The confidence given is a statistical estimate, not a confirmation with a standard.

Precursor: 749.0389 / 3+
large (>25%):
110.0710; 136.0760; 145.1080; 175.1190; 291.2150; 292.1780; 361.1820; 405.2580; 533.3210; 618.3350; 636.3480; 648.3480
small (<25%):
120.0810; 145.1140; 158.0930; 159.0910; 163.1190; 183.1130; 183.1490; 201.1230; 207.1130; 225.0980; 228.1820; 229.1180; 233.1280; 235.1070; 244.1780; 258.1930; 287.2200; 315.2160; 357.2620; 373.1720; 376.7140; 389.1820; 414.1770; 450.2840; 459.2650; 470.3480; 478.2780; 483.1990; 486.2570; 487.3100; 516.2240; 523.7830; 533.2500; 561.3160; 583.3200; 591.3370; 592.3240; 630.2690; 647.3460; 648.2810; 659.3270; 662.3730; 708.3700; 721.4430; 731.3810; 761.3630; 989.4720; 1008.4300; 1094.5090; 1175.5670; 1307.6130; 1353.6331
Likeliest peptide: (ac)-AYHSFLVEPISC(cam)HAWNK(itraq4) 0.99
Modifications: acetylation on the N-terminus, carbamidomethylation on C12 and an iTRAQ 4-plex tag on K17 | Precursor error: +1.8 ppm | Cleavages seen: 8 of 16 | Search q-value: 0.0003 | Precursor neutral mass: 2244.095 Da
Peaks accounted for: imm H = 110.0710; imm F = 120.0810; imm Y = 136.0760; intact tag = 145.1080; imm W = 159.0910; y(1) = 291.2150; y(2) = 405.2580; b(3) = 414.1770; b(4)-H2O = 483.1990; y(3) = 591.3370; b(5)-H2O = 630.2690; b(5) = 648.2810; y(4) = 662.3730; b(6) = 761.3630; b(8) = 989.4720

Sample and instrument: organism=Mus musculus. Recorded for this sample: material: sperm; itraq mix: Cmtm4 knockout and wild type. The digestion used trypsin. The measurements were made on Q Exactive.